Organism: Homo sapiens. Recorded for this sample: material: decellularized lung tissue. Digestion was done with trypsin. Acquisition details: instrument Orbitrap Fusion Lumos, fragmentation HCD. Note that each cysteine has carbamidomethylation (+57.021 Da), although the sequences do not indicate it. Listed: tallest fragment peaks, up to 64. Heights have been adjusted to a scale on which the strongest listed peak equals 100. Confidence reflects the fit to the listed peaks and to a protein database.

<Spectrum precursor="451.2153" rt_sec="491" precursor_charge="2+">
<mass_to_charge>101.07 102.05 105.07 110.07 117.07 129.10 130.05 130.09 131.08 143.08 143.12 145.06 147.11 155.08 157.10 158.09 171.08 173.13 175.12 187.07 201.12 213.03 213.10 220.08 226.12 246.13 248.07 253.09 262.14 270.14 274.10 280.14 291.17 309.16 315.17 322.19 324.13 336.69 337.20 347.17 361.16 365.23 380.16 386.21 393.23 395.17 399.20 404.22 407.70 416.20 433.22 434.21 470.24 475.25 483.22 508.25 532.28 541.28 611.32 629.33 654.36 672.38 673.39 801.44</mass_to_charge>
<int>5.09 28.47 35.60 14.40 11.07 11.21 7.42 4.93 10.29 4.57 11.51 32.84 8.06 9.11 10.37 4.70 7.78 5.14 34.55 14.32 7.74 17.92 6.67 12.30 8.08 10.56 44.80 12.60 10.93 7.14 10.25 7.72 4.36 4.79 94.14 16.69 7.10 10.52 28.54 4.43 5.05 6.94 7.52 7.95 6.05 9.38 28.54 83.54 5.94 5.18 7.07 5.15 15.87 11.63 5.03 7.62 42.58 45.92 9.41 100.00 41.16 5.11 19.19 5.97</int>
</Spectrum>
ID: SCIAAHDK (confident, 99%)
Modifications: only the fixed ones
Formula: C36H60N12O13S
Matched intensity: 26%
Termini: one end was not made by the enzyme
Order taken from the database: none
Peak assignments:
147.11	y1
262.14	y2
399.20	y3
470.24	y4
541.28	y5
654.36	y6
407.70	y7++
248.07	b2
361.16	b3
129.10	y1-H2O
130.09	y1-NH3
220.08	a2
280.14	internal AAH
324.13	internal AHD
393.23	internal IAAH
395.17	internal AAHD
416.20	internal CIAA
110.07	imm(H)